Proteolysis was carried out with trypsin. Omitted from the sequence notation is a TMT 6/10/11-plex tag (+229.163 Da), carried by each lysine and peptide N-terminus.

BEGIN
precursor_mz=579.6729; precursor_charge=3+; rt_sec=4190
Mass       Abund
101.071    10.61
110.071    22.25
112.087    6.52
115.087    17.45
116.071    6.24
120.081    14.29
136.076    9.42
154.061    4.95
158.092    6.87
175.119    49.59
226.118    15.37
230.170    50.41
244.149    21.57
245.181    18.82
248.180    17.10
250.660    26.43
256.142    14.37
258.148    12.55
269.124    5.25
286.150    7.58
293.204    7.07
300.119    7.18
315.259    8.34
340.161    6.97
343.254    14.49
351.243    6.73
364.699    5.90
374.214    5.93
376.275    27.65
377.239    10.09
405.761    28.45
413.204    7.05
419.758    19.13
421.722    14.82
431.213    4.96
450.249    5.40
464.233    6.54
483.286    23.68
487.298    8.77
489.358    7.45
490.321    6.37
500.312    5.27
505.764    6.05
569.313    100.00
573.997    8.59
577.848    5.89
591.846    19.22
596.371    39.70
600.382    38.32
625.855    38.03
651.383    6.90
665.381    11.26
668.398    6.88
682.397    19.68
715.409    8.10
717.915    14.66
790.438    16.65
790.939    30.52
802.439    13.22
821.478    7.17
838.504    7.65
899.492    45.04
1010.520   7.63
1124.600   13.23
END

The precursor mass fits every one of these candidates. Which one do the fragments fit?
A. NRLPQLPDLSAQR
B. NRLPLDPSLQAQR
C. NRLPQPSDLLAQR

Result: C, NRLPQPSDLLAQR. Count of matched b and y ions: 11 for A, 7 for B and 17 for C.

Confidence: high, 99%
Assignments: 101.071 is Imm-Q, 112.087 is Imm-R-NH3, 158.092 is y1-NH3, 175.119 is y1, 226.118 is int. PQ, 230.170 is intact tag, 250.660 is b2(2+), 286.150 is y2-NH3, 300.119 is int. PSD, 374.214 is y3, 413.204 is int. PSDL, 419.758 is b5(2+), 450.249 is y8(2+), 483.286 is b2-NH3, 487.298 is y4, 500.312 is b2, 505.764 is y9-NH3(2+), 569.313 is b8(2+), 573.997 is precursor-NH3(3+), 596.371 is b3-NH3, 600.382 is y5, 625.855 is b9(2+), 682.397 is b10(2+), 715.409 is y6, 717.915 is b11(2+), 802.439 is y7, 821.478 is b5-NH3, 838.504 is b5, 899.492 is y8, 1010.520 is y9-NH3, 1124.600 is y10